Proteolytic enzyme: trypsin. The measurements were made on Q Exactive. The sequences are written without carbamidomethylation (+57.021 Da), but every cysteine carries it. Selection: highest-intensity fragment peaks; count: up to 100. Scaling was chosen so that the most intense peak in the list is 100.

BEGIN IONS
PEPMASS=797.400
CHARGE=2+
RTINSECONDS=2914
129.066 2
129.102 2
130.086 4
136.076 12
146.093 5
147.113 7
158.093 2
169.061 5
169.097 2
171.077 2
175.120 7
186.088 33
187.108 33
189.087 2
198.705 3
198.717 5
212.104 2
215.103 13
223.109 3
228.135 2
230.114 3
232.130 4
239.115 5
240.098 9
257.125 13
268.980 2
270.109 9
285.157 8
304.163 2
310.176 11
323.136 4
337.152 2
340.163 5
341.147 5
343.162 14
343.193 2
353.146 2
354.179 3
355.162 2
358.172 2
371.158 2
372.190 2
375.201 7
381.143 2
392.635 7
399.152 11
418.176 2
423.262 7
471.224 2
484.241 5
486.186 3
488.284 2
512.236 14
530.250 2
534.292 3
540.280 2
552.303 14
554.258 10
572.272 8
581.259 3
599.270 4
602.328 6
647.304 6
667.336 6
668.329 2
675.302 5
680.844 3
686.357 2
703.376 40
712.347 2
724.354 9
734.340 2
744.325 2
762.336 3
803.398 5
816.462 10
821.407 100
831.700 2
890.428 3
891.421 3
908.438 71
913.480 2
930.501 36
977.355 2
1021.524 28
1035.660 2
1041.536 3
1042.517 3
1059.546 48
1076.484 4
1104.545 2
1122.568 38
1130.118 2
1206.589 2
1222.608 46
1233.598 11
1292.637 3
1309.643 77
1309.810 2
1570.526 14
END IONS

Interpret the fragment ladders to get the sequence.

For precursor m/z 797.400 and charge 2+: neutral mass 1592.785 Da.

The y-ion series, read from the C-terminus, with a start of 19.018 (water plus a proton):
y1 175.120: +156.102 = R
y2 304.163: +129.043 = E
y3 375.201: +71.038 = A
y4 488.284: +113.083 = L/I
y5 602.328: +114.044 = N
y6 703.376: +101.048 = T
y7 816.462: +113.086 = L/I
y8 930.501: +114.039 = N
y9 1059.546: +129.045 = E
y10 1222.608: +163.062 = Y
y11 1309.643: +87.035 = S
Intact peptide (MH+) less the final y ion: 284.15 = a gap that fits Q + R (order open)

b ions, from the N-terminus, starting at a proton (1.007):
b2 186.088: +185.081 = a gap that fits A + N, or G + Q (order open)
b3 285.157: +99.069 = V
b4 372.190: +87.033 = S
b 891.421: +519.231 = a stretch of undetermined residues

Reading, N- to C-terminus: {185.081}VSYENLTNLAER (unresolved stretches are given as masses). Each L may be isoleucine.

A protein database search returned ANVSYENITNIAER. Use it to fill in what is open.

AN weighs 185.080, for the gap of 185.081.
The whole peptide comes to 1592.779 Da, against 1592.785 measured.

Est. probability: 99%
Annotated peaks: 175.120 [y1], 304.163 [y2], 375.201 [y3], 488.284 [y4], 602.328 [y5], 703.376 [y6], 816.462 [y7], 930.501 [y8], 1059.546 [y9], 1222.608 [y10], 1309.643 [y11], 186.088 [b2], 285.157 [b3], 372.190 [b4], 891.421 [b8], 358.172 [y3-NH3], 913.480 [y8-NH3], 1041.536 [y9-H2O], 1042.517 [y9-NH3], 169.061 [b2-NH3], 354.179 [b4-H2O], 355.162 [b4-NH3], 158.093 [a2], 136.076 [Y immonium]